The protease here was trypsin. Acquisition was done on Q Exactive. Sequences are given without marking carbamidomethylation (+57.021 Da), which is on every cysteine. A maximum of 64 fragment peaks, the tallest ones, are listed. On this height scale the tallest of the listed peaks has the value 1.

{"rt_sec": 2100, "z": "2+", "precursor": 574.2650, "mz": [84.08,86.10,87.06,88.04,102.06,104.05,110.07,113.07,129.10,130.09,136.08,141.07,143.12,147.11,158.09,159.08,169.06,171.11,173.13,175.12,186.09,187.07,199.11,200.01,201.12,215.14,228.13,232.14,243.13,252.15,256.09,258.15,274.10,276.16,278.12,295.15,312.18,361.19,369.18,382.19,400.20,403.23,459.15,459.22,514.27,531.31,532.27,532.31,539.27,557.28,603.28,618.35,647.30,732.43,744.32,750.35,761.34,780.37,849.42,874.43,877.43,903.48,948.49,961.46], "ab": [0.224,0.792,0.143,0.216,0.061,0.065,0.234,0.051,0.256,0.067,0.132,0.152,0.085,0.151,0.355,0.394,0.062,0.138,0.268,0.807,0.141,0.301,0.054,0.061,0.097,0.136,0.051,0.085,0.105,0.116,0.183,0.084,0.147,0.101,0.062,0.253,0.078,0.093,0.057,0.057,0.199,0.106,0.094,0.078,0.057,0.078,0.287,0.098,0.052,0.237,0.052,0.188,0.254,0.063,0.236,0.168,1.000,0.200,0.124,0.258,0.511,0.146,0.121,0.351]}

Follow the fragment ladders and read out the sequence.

The neutral mass of the precursor (m/z 574.2650, 2+) is 1146.515 Da.

y series | from C-terminus | start H2O + H+ (19.018):
y1 175.12: +156.10 = R
y3 403.23: +228.11 = a gap (could be D + L/I, or E + V, or M + P, in either order)
y4 532.27: +129.04 = E
y5 647.30: +115.03 = D
y6 761.34: +114.04 = N
y7 874.43: +113.09 = L/I
y8 961.46: +87.03 = S
Delta (MH+ - last y): 186.06 = a gap (could be W, or A + D, or E + G, in either order)

b series, reading in from the N-terminus, initial value a proton (1.007):
b 187.07: +186.06 = a gap (could be W, or A + D, or E + G, in either order)
b 274.10: +87.03 = S

What the steps support is <gap 186.06>SLNDE<gap 228.11>R; they leave the rest open. L stands for leucine or isoleucine, which have the same mass.

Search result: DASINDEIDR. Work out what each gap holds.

186.06 = DA (calculated 186.064)
228.11 = ID (calculated 228.111)
Peptide mass: 1146.515 Da (calculated).

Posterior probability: 0.99
Marked peaks:
* 86.10 = imm L/I
* 87.06 = imm N
* 88.04 = a1
* 102.06 = imm E
* 158.09 = y1-NH3
* 159.08 = a2
* 169.06 = b2-H2O
* 173.13 = internal-SI-CO
* 175.12 = y1
* 187.07 = b2
* 201.12 = internal-SI
* 215.14 = internal-EI-CO
* 228.13 = internal-IN
* 243.13 = internal-EI
* 256.09 = b3-H2O
* 274.10 = b3
* 369.18 = b4-H2O
* 403.23 = y3
* 532.27 = y4
* 647.30 = y5
* 744.32 = y6-NH3
* 761.34 = y6
* 874.43 = y7
* 961.46 = y8